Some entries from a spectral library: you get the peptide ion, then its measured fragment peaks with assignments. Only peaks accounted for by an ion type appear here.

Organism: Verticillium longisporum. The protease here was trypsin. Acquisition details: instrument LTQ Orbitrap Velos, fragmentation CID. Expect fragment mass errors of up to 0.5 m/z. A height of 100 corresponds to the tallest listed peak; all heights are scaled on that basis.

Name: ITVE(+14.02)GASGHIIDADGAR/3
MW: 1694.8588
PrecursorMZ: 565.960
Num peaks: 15
215.2 4 b2
296.2 3 b3-18
457.1 3 b4
490.4 2 b10(2+)
494.7 10 y15(3+)
512.8 4 y10(2+)
528.4 2 y16(3+)
547.0 3 b11(2+)
556.6 12 y11(2+)
592.2 5 y12(2+)
620.6 45 y13(2+)
692.1 38 y14(2+)
717.5 4 y7
741.6 100 y15(2+)
792.1 17 y16(2+)
Confidence: 0.90